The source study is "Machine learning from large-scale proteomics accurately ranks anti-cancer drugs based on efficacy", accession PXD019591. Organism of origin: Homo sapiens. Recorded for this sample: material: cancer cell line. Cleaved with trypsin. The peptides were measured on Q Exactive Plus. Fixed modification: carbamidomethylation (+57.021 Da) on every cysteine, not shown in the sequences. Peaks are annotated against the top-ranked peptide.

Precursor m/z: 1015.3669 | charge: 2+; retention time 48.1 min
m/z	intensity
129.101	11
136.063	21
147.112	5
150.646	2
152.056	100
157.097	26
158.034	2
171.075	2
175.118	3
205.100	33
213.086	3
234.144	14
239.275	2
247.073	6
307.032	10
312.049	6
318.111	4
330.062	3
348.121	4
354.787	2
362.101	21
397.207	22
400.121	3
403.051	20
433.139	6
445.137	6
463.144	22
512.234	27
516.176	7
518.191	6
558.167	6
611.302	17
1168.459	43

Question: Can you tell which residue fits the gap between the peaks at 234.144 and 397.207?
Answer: Gap 163.063: tyrosine (Y), residue mass 163.063.

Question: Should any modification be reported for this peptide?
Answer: Modified: yes (phosphorylation on S9).

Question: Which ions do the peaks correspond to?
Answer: y(1) = 147.112, y(2) = 234.144, y(3) = 397.207, y(4) = 512.234, y(5) = 611.302, b(3) = 348.121, b(4) = 463.144, y(1)-18 = 129.101, y(10)-98 = 1168.459, b(4)-18 = 445.137, a(2) = 205.100, internal-MD = 247.073, internal-DMA = 318.111, internal-MDD = 362.101, internal-DDMA = 433.139

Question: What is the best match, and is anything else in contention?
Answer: TMDDMAVDS(+79.97)DEEVDYSK
Conf.: secure, 99%
Also possible: n/a

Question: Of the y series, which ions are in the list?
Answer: y1, y2, y3, y4 and y5.

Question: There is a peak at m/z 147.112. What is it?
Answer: For m/z 147.112, the assignment is y(1): the last residue (K), charge 1+.

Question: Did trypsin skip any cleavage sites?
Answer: Missed cleavages: none.